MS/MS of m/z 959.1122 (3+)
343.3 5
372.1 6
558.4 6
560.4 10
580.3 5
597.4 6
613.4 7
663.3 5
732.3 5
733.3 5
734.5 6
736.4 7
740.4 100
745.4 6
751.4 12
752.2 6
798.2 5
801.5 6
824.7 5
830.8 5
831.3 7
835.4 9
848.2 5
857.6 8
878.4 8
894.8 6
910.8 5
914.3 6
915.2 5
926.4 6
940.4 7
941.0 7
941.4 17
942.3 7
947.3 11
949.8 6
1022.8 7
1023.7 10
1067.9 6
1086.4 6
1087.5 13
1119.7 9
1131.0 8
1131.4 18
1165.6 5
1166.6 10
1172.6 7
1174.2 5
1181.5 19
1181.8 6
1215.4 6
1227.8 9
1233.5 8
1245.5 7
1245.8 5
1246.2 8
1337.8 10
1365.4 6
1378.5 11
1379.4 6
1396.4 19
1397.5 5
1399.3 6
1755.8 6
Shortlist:
1. SNALQTSEESEGYPGPMGGMGARPQPVK, probability 90%
Molecular formula: C120H191N35O43S2; Monoisotopic mass: 2874.3276 Da; Explained intensity: 45%; Cleavages seen: 11 of 27; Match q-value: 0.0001; Protein's organism: Prymnesium parvum; Order not fixed by the main ion series: S1-N2, A3-L4, E9-G12, P14-G15, P16-G19, M20-Q25, P26-K28
Interpreted peaks: y(3) +PVK at 343.3 | y(13)++ at 663.3 | y(15)++ +PG at 740.4 | y(20)++ at 1022.8 | y(21)++ +E at 1087.5 | y(22)++ +S at 1131.4 | y(23)++ +T at 1181.5 | y(24)++ +Q at 1245.5 | y(26)++ +AL at 1337.8 | b(8) at 831.3 | b(12) at 1233.5 | b(13) +Y at 1396.4 | b(19)++ at 947.3 | y(8)-NH3 at 835.4 | b(12)-H2O at 1215.4 | b(13)-H2O at 1378.5 | b(13) isotope at 1397.5

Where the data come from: The sample was sourced from Prymnesium parvum. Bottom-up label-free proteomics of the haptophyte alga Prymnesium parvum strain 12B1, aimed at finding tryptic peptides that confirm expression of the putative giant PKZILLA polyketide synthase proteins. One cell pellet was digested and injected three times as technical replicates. Sample conditions: strain: 12B1; material: lyophilized cell pellet; extract: tryptic peptides (urea/SDS lysate). Proteins were subjected to digestion with trypsin. Instrument and fragmentation method: Orbitrap Fusion, CID. Fragment masses are of low resolution, good to about 0.5 m/z.